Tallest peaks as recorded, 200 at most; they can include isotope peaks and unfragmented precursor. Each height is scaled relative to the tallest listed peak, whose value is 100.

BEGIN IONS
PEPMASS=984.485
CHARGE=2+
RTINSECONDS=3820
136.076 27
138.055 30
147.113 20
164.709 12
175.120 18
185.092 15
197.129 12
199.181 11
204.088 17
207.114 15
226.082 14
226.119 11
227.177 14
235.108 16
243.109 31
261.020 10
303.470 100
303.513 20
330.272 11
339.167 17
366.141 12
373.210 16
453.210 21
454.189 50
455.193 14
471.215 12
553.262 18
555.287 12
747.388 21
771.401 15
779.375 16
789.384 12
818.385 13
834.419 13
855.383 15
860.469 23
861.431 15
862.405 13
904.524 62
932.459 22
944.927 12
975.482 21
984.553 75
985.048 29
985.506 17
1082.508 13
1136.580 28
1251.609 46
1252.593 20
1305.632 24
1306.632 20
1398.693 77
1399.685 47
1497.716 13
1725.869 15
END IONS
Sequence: QNLDVFDFELTAEEVAK - very high
Source protein: LD24679p (Ar5, Q9VHX4); Observed mass: 1966.955 Da; Order not fixed by the main ion series: Q1-N2, L3-D4, F8-E9, T11-A16
Peaks accounted for:
- y1, 147.113
- y7, 747.388
- y8, 860.469
- y10, 1136.580
- y11, 1251.609
- y12, 1398.693
- y15, 1725.869
- b2, 243.109
- b4, 471.215
- b2-NH3, 226.082
- b3-NH3, 339.167
- b4-H2O, 453.210
- b4-NH3, 454.189
- b5-NH3, 553.262
- precursor-H2O++, 975.482
- b4-NH3 M+1, 455.193
- y12 M+1, 1399.685

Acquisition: Sampled organism(s): Drosophila melanogaster. The study examines how synthetic foldamers that mimic double-stranded DNA affect the chromatin-bound proteome, with a focus on interference with the origin recognition complex. Drosophila cells were grown with 10 µM foldamer or without foldamer for 48 h, then separated into subcellular fractions for proteomic comparison. Sample conditions: material: cultured cells; medium: Schneider's Drosophila medium; time: 48 h. The digestion used trypsin. Instrument: Q Exactive HF; fragmentation: HCD.